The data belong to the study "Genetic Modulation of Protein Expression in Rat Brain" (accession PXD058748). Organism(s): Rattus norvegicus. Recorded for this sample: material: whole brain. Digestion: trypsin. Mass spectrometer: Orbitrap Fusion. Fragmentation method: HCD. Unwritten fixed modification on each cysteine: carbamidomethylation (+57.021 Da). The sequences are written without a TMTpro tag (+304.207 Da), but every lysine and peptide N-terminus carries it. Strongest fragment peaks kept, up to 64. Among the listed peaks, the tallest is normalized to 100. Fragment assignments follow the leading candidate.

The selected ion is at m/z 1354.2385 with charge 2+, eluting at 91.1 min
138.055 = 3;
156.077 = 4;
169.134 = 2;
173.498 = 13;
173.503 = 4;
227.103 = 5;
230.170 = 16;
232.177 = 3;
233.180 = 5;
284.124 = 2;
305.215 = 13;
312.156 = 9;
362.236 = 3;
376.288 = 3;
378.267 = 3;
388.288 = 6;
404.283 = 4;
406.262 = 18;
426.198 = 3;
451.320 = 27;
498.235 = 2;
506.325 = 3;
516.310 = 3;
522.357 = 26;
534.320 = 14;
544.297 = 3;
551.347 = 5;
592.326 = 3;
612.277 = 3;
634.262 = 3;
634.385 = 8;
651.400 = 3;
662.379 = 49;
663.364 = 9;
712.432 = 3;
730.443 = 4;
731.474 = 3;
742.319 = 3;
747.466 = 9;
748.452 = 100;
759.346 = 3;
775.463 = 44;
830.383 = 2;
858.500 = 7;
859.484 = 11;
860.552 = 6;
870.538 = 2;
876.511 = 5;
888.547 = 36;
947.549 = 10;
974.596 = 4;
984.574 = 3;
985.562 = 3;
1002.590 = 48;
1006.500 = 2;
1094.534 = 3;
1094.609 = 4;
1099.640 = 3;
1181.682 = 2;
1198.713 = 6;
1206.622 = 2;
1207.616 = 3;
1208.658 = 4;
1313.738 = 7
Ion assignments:
| m/z | ion |
|---|---|
| 227.103 | internal PE |
| 305.215 | intact tag |
| 312.156 | internal PVD |
| 378.267 | a1 |
| 406.262 | b1 |
| 426.198 | internal NPVD |
| 451.320 | y1 |
| 498.235 | internal PVDW |
| 506.325 | a2 |
| 516.310 | b2-H2O |
| 522.357 | y2 |
| 534.320 | b2 |
| 612.277 | internal PVDWN |
| 634.385 | a3 |
| 651.400 | y3 |
| 662.379 | b3 |
| 730.443 | y4-H2O |
| 747.466 | a4 |
| 748.452 | y4 |
| 759.346 | internal PVDWNF |
| 775.463 | b4 |
| 858.500 | y5-H2O |
| 859.484 | y5-NH3 |
| 860.552 | a5 |
| 870.538 | b5-H2O |
| 876.511 | y5 |
| 888.547 | b5 |
| 947.549 | y6 |
| 974.596 | a6 |
| 984.574 | b6-H2O |
| 985.562 | b6-NH3 |
| 1002.590 | b6 |
| 1094.609 | y7 |
| 1099.640 | b7 |
| 1181.682 | b8-NH3 |
| 1198.713 | b8 |
| 1208.658 | y8 |
| 1313.738 | b9 |
Best match: TQQLLNPVDWNFAQPEAK
Assignment confidence: high
Mods: only the fixed ones; Formula: C111[13C]14H193N27[15N]4O35; Monoisotopic mass: 2706.4626 Da; Precursor mass error: -0.1 ppm; Backbone bonds with an ion: 17 of 17; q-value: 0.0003; Taxon: Rattus norvegicus; Neutral mass: 2706.462 Da